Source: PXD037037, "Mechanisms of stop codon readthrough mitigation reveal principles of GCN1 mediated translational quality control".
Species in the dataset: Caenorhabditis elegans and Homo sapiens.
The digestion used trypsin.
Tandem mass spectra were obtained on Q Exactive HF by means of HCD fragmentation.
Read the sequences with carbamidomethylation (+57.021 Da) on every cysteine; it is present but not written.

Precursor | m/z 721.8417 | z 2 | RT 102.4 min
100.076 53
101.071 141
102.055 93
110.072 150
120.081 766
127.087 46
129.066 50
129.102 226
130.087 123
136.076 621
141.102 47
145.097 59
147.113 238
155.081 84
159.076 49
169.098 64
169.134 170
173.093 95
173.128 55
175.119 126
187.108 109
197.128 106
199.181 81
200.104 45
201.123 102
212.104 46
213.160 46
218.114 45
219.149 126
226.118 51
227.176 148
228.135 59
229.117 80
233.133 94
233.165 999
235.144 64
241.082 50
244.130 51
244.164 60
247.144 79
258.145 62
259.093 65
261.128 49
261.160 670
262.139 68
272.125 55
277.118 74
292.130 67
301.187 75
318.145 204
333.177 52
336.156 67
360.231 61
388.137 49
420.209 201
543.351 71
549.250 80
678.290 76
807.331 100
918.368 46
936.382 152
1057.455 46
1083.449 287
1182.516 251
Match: FIVFEEEESADK (prob. 0.99)
Modified residues: none | Cleavages seen: 10 of 11 | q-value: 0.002 | From protein: RRM domain-containing protein (sqd-1, Q4W5P0) | Position in protein: 155-166 | Observed mass: 1441.669 Da | Cleavage: one end was not made by the enzyme
Matched peaks: 102.055 immonium E, 120.081 immonium F, 129.102 y1-H2O+, 130.087 y1-NH3+, 147.113 y1+, 159.076 int SA, 213.160 int IV, 219.149 int VF-CO, 233.165 a2+, 241.082 int EE-H2O, 244.130 y2-H2O+, 247.144 int VF, 259.093 int EE, 261.160 b2+, 262.139 y2+, 277.118 int FE, 333.177 y3+, 360.231 b3+, 388.137 int EEE, 420.209 y4+, 549.250 y5+, 678.290 y6+, 807.331 y7+, 918.368 y8-H2O+, 936.382 y8+, 1083.449 y9+, 1182.516 y10+